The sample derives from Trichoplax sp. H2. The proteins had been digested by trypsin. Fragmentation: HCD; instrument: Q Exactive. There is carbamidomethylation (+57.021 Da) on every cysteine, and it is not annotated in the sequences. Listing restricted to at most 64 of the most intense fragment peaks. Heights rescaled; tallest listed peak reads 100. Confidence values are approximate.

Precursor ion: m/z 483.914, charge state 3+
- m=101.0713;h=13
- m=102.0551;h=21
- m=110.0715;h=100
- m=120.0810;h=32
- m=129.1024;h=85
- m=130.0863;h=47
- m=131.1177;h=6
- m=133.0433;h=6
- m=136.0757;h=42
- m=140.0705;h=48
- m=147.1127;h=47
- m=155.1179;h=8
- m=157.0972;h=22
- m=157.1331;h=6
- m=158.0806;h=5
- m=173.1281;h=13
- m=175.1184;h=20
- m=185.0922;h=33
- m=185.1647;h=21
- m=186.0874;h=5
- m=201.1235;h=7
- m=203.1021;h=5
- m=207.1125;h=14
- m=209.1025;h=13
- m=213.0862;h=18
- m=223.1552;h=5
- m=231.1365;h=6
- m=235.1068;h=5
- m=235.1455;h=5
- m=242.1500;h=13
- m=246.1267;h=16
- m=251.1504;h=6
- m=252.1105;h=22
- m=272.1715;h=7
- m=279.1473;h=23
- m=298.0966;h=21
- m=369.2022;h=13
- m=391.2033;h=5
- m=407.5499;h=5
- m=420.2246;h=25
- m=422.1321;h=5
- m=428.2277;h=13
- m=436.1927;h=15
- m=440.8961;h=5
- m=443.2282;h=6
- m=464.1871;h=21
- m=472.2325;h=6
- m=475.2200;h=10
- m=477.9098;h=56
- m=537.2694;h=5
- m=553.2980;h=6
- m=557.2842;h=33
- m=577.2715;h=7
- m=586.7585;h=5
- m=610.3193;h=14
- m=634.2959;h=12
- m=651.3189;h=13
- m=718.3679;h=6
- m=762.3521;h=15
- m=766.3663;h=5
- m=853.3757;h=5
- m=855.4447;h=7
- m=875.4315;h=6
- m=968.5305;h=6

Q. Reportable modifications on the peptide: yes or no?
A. Negative.

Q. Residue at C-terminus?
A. Residue: lysine (K).

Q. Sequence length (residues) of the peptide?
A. Number of residues: 13.

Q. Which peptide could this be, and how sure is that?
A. ETGGHLGQIHCIK, 99%

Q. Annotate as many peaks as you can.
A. imm Q at 101.0713; a_1 at 102.0551; imm H at 110.0715; y_1-H2O at 129.1024; y_1-NH3 at 130.0863; imm C(cam) at 133.0433; y_1 at 147.1127; internal GQ at 186.0874; a_2 at 203.1021; b_2-H2O at 213.0862; internal HL-CO at 223.1552; internal QI at 242.1500; internal HL at 251.1504; internal GGH at 252.1105; y_4 2+ at 279.1473; internal HC at 298.0966; y_6-NH3 2+ at 391.2033; y_3 at 420.2246; y_7 2+ at 428.2277; y_12 3+ at 440.8961; b_5-H2O at 464.1871; parent-H2O 3+ at 477.9098; y_9 2+ at 553.2980; y_4 at 557.2842; b_6-H2O at 577.2715; b_11-H2O 2+ at 586.7585; y_11 2+ at 610.3193; b_7-H2O at 634.2959; b_8-H2O at 762.3521; y_7 at 855.4447; b_9-H2O at 875.4315; y_8 at 968.5305